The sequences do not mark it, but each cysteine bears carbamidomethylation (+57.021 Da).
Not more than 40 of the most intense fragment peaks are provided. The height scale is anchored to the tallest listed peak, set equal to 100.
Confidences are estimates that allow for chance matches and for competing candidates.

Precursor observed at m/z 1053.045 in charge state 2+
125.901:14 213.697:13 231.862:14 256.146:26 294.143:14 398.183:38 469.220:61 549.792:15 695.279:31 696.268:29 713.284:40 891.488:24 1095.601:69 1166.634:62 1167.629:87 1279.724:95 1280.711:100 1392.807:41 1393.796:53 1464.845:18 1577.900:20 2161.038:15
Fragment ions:
y11	1095.601
y12	1166.634
y13	1279.724
y14	1392.807
y16	1577.900
b6	713.284
b6-H2O	695.279
b6-NH3	696.268
PWN internal	398.183
PWNA internal	469.220
y12 13C	1167.629
Proposed peptide: EDPWNAIIAGFFTGGALAVR - 90%
Chemical formula: C98H145N25O27
Calculated mass: 2104.0742 Da
Matched intensity: 65%
Protein's organism: Saccharomyces cerevisiae
Observed mass: 2104.075 Da
Order not shown by the fragments: E1-W4, N5-A6, G10-R20

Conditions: Source organism: Saccharomyces cerevisiae. Sample details: material: mitochondria. Digestion of the proteins employed trypsin. Run on Orbitrap Exploris 480.